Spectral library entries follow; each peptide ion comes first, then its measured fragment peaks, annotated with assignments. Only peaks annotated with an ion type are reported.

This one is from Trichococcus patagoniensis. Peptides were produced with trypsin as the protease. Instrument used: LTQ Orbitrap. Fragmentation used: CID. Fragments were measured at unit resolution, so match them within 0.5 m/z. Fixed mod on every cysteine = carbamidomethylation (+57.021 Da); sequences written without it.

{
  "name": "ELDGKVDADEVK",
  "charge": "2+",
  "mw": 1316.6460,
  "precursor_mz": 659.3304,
  "mz": [246.34, 357.14, 480.75, 538.27, 561.42, 594.65, 650.35, 675.88, 775.23, 925.19, 960.38, 1072.21, 1075.49],
  "i": [3, 3, 5, 9, 4, 3, 100, 10, 17, 3, 6, 11, 7],
  "ann": ["y2+", "y3-H2O+", "y9++", "y10++", "y5+", "y11++", "prec-H2O++", "y6+", "y7+", "b9-H2O+", "y9+", "b10+", "y10+"]
}
Confidence: 0.99

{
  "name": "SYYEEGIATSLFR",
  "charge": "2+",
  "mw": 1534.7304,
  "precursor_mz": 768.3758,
  "mz": [322.24, 521.93, 623.46, 694.56, 758.99, 824.09, 864.38, 913.27, 1014.13, 1122.44, 1196.47, 1214.37],
  "i": [53, 72, 22, 91, 91, 32, 100, 67, 69, 26, 42, 36],
  "ann": ["y2+", "y4+", "y5+", "y6+", "prec-H2O++", "b7-H2O+", "y8+", "b8+", "b9+", "y10+", "b11-H2O+", "b11+"]
}
Confidence: 0.99

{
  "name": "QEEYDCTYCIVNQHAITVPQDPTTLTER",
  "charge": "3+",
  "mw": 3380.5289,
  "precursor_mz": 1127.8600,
  "mz": [533.00, 579.20, 647.15, 648.10, 817.35, 818.40, 839.93, 903.84, 932.44, 961.01, 1003.98, 1010.48, 1012.63, 1060.36, 1063.37, 1066.98, 1089.38, 1103.71, 1112.90, 1146.98, 1157.59, 1158.44, 1256.47, 1274.04, 1279.14, 1283.07, 1344.34, 1357.44, 1416.59, 1461.30, 1470.64, 1563.00],
  "i": [3, 12, 5, 6, 25, 3, 5, 6, 5, 19, 26, 21, 11, 6, 8, 6, 4, 36, 48, 7, 100, 16, 10, 20, 7, 15, 6, 22, 17, 6, 5, 13],
  "ann": ["b4-NH3+", "y10++", "b5-H2O+", "b5-NH3+", "y7+", "y7+ iso1", "y15++", "y16++", "y8+", "y17++", "b16-H2O++", "y18++", "b16++", "y9+", "b17++", "y19++", "b8+", "b18-H2O++", "b18++", "y20++", "y10+", "y10+ iso1", "y11+", "b21-H2O++", "y22++", "b21++", "b10-H2O+", "y12+", "y24++", "b11+", "y13+", "y26++"]
}
Confidence: 0.99

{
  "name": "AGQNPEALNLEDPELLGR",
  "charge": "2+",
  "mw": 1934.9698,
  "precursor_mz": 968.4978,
  "mz": [371.19, 458.13, 684.34, 799.27, 895.18, 928.49, 1008.17, 1041.45, 1137.26, 1155.64, 1252.27, 1268.50, 1565.60],
  "i": [10, 16, 86, 41, 14, 23, 15, 26, 43, 100, 91, 39, 20],
  "ann": ["b4+", "y4+", "y6+", "y7+", "b9+", "y8+", "b10+", "y9+", "b11+", "y10+", "b12+", "y11+", "y14+"]
}
Confidence: 0.99